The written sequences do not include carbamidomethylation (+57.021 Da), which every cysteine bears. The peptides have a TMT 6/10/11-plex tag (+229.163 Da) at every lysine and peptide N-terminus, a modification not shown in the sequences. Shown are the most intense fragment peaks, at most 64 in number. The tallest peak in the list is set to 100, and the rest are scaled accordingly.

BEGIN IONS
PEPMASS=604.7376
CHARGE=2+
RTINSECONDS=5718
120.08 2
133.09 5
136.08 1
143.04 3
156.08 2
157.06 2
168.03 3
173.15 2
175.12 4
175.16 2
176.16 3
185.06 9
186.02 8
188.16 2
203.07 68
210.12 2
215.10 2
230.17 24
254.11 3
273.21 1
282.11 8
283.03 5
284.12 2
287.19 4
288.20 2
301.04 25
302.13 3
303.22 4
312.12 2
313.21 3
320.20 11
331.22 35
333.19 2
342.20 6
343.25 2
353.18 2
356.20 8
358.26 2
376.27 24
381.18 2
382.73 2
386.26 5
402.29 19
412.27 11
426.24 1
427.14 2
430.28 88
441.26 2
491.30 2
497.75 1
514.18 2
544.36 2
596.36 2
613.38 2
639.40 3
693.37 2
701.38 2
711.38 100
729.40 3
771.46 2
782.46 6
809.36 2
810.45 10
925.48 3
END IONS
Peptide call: TVPS(ph)DVDS(ph)
Conf.: 0.99
Competing matches: n/a
Mods: phosphorylation on S4 and phosphorylation on S8 | Elemental formula: C41[13C]4H76N9[15N]O24P2 | Calculated mass: 1207.4614 Da | Error: -0.6 ppm | Explained intensity: 71% | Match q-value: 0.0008 | Protein: Receptor expression-enhancing protein 4 (REEP4, Q9H6H4) | Residues: 250-257 | Precursor neutral mass: 1207.461 Da | Stretches of unproven order: P3-D5
Annotation:
186.02 → y1
203.07 → y2-H3PO4
215.10 → int DV
230.17 → cleaved tag
283.03 → y2-H2O
301.04 → y2
302.13 → y3-H3PO4
303.22 → a1
331.22 → b1
402.29 → a2
412.27 → b2-H2O
430.28 → b2
596.36 → b4-H3PO4
711.38 → b5-H3PO4
809.36 → b5
810.45 → b6-H3PO4
925.48 → b7-H3PO4

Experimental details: The biological source of the sample is Homo sapiens. The study compares the proteome and phosphoproteome of the K562 chronic myeloid leukemia cell line with an imatinib-resistant derivative (ImR), cultured with or without imatinib, to find mediators of tyrosine kinase inhibitor resistance. Further TMT plexes compare ImR cells with LIN28A shRNA knockdown against scrambled control, and K562 cells overexpressing LIN28A against empty vector. Each run is a high-pH fraction of one multiplexed TMT-11plex pool, so conditions are mixed within each run. Sample details: material: cells; medium: IMDM with GlutaMAX and 10% fetal bovine serum; extract: pSer/pThr phosphopeptides (Ti4+-IMAC). Digested with trypsin. Acquired on Q Exactive Plus with HCD.